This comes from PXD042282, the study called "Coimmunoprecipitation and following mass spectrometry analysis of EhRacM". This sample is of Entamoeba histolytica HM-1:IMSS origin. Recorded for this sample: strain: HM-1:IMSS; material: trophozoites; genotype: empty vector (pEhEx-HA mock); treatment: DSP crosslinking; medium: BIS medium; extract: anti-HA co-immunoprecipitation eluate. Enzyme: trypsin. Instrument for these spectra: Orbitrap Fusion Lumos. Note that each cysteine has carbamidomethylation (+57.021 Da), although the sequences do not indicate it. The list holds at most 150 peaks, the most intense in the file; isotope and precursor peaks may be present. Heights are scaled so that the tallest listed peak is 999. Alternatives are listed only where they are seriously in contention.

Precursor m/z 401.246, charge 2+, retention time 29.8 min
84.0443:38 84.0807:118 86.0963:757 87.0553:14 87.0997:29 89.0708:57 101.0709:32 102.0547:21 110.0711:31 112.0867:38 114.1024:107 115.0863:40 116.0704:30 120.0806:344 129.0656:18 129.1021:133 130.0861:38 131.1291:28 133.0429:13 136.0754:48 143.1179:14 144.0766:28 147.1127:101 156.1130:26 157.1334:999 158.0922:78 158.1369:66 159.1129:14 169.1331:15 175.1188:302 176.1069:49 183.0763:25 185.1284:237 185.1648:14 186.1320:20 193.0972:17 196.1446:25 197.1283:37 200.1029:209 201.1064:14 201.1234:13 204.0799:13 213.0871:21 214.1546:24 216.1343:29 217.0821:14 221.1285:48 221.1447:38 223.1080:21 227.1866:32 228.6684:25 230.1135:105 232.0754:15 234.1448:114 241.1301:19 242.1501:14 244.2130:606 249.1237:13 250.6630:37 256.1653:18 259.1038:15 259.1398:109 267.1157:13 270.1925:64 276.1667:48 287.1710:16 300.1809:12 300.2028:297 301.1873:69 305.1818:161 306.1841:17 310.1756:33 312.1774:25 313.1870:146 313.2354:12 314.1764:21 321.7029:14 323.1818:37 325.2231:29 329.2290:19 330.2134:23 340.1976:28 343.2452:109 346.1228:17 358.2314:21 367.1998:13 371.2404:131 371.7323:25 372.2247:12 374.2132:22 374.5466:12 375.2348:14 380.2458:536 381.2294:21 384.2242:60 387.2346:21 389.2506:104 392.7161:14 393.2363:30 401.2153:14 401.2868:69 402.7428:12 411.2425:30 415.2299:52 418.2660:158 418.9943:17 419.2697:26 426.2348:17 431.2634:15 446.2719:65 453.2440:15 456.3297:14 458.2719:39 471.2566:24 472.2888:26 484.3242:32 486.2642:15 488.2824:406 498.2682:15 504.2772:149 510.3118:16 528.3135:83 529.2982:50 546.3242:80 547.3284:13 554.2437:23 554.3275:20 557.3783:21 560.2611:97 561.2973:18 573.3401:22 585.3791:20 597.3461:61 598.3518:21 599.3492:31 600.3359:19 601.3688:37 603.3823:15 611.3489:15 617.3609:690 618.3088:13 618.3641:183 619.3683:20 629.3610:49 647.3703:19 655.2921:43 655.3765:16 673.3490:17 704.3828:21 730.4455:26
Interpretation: AIAQIASK
Reliability: 99%
PTMs: none
Intensity explained: 42%
Bonds covered: 7 of 7
Measured neutral mass: 800.477 Da
Interpreted peaks: 84.04 -> immonium Q-NH3; 84.08 -> immonium K-NH3; 86.10 -> immonium L/I; 87.10 -> immonium L/I iso1; 101.07 -> immonium Q; 129.10 -> y1-H2O; 130.09 -> y1-NH3; 147.11 -> y1; 157.13 -> a2; 158.14 -> a2 iso1; 185.13 -> b2; 186.13 -> b2 iso1; 201.12 -> y4-NH3(2+); 216.13 -> y2-H2O; 234.14 -> y2; 256.17 -> b3; 287.17 -> y3-H2O; 300.18 -> y6-H2O(2+); 305.18 -> y3; 306.18 -> y3 iso1; 313.19 -> int. IAQ; 367.20 -> b4-NH3; 384.22 -> b4; 418.27 -> y4; 419.27 -> y4 iso1; 528.31 -> y5-H2O; 529.30 -> y5-NH3; 546.32 -> y5; 547.33 -> y5 iso1; 599.35 -> y6-H2O; 600.34 -> y6-NH3; 617.36 -> y6; 618.36 -> y6 iso1; 619.37 -> y6 iso2; 655.38 -> b7; 730.45 -> y7